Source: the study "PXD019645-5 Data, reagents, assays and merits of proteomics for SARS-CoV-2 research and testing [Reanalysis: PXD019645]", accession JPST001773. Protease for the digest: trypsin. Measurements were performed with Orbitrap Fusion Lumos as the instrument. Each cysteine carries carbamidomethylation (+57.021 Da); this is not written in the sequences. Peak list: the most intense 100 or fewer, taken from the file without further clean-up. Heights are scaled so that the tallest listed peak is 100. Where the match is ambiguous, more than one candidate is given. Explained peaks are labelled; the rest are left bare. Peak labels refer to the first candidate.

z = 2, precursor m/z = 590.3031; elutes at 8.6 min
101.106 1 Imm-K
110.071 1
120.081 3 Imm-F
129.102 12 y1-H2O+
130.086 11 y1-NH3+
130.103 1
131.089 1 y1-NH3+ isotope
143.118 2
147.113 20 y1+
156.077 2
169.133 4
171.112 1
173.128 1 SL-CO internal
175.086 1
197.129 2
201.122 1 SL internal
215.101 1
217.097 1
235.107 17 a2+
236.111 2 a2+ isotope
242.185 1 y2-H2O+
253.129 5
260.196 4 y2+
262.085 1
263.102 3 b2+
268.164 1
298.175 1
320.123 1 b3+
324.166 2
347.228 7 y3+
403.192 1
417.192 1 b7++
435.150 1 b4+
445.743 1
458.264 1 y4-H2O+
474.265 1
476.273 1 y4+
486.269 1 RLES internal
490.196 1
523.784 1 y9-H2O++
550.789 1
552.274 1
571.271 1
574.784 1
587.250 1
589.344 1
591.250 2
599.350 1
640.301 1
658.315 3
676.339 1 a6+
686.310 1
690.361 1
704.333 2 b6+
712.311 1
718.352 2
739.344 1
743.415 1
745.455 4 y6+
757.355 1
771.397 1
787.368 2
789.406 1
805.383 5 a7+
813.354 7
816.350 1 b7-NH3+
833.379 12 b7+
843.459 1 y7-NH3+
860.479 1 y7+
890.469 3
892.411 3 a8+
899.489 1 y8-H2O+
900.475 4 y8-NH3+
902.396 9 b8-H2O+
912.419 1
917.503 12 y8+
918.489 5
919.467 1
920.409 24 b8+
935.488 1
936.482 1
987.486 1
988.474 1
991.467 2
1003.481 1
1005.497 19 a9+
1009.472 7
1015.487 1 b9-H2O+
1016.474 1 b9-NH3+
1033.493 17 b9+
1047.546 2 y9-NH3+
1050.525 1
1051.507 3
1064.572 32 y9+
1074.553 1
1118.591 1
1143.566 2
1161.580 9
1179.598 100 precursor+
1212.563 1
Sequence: DFGDRLESLK
Probability: 99%
Modifications: none
Explained intensity: 78%
Bonds covered: 8 of 9
Neutral mass: 1178.592 Da